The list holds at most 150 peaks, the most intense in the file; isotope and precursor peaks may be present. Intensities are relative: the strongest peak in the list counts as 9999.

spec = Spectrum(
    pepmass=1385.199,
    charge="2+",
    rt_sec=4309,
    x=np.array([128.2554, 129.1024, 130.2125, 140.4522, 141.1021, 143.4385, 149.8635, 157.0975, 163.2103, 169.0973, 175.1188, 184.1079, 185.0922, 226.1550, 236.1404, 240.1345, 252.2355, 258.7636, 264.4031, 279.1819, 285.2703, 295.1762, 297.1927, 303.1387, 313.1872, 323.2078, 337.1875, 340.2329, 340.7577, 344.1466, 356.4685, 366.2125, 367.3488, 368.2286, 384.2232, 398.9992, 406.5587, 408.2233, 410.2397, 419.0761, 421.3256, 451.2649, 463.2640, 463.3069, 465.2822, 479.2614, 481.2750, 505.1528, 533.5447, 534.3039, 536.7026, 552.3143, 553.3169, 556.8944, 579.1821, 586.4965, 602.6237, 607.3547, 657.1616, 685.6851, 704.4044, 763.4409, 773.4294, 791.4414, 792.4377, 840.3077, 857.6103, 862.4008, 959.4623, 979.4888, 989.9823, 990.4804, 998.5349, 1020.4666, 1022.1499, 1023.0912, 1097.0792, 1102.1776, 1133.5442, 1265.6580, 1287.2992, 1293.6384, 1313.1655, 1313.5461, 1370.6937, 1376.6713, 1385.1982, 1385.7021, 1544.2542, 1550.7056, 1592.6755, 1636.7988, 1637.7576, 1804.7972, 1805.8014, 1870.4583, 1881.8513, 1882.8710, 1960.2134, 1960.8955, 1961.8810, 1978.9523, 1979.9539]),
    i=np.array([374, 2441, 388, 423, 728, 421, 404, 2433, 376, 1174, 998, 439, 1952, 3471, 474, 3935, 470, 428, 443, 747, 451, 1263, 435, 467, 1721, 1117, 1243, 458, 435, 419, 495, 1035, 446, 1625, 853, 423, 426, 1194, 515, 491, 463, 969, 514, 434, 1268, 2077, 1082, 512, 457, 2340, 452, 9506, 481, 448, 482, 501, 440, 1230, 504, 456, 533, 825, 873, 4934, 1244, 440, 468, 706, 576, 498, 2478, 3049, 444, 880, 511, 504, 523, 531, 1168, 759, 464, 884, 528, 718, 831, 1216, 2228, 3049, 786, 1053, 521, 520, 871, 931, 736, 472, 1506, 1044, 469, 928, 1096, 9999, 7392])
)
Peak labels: 175.1188 (y1 +R), 862.4008 (y7), 1020.4666 (y9 +GT), 1376.6713 (y13), 1637.7576 (y16 +SSS), 1978.9523 (y19 +PPF), 989.9823 (y19++), 185.0922 (b2 +SP), 313.1872 (b3 +K), 410.2397 (b4 +P), 481.2750 (b5 +A), 552.3143 (b6 +A), 791.4414 (b9 +PAA), 295.1762 (b3-H2O), 463.2640 (b5-H2O), 534.3039 (b6-H2O), 773.4294 (b9-H2O), 157.0975 (a2), 763.4409 (a9), 1385.1982 (p++), 141.1021 (internal-PA-CO), 169.0973 (internal-PA), 226.1550 (internal-PK), 240.1345 (internal-PAA), 297.1927 (internal-KPA), 323.2078 (internal-PKP), 337.1875 (internal-PAAP), 368.2286 (internal-KPAA), 408.2233 (internal-PAAPA), 465.2822 (internal-PKPAA), 479.2614 (internal-PAAPAA), 553.3169 (b6 13C), 792.4377 (b9 13C), 990.4804 (y19++ 13C), 1385.7021 (p++ 13C), 1979.9539 (y19 13C)
Likeliest peptide: SPKPAAPAAPPFSSSSGVLGTGLC(+57.02)ELDR (very likely, 90%)
Elemental formula: C120H193N33O40S
Monoisotopic mass: 2768.3803 Da
Explained intensity: 66%
Protein match: Transforming growth factor beta-1-induced transcript 1 protein (TGFB1I1, O43294)
Species: Homo sapiens
Neutral mass: 2768.383 Da

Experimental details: Sample species: Homo sapiens. Recorded for this sample: clinical group: histologically normal; time: adult; material: testis; extract: basic reversed-phase peptide fractionation; method: basic reversed-phase fractionation, LTQ Orbitrap Elite; fraction: 16. Proteolysis: trypsin. Peptides were fragmented with HCD.